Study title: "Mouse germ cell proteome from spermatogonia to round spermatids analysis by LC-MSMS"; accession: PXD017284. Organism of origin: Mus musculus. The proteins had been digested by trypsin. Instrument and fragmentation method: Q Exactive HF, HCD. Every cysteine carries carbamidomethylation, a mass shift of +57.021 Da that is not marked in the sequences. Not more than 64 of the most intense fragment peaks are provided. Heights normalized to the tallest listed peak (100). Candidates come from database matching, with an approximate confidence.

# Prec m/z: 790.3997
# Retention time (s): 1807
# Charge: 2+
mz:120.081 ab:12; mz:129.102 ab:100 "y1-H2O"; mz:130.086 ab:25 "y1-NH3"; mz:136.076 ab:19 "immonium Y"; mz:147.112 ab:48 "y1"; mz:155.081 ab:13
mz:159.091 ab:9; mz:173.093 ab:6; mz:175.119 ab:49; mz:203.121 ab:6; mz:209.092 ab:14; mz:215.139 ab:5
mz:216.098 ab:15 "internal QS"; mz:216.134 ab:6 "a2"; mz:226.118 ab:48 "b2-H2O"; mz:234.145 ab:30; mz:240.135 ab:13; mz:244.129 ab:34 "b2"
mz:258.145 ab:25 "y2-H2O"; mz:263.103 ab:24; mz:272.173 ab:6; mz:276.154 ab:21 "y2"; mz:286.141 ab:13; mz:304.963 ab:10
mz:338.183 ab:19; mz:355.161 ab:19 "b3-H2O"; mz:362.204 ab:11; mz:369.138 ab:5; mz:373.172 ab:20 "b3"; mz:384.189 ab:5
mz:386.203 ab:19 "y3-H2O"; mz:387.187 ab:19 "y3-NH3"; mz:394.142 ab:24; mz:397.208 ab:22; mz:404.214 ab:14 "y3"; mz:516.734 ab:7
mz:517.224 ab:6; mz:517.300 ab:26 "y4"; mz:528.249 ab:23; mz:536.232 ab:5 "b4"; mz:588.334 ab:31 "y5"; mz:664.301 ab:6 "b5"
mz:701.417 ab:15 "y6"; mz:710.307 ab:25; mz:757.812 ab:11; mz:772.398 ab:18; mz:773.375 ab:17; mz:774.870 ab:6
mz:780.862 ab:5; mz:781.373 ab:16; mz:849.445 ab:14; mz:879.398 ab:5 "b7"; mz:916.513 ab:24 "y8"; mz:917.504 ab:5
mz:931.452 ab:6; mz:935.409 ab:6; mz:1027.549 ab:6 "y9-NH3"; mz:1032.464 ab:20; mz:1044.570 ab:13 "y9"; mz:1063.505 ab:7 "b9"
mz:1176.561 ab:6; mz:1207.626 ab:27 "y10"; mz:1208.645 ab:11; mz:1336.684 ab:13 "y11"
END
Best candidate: DKEYQSQIALQEK, probability 0.99
Modifications: none | Calculated monoisotopic mass: 1578.7890 Da | Bonds covered: 10 of 12 | Source protein: Testis-specific gene 10 protein (Tsga10, Q6NY15) | Residues: 576-588 | Taxon: Mus musculus | Neutral mass: 1578.785 Da | Residues the ladder does not order: D1-K2, S6-Q7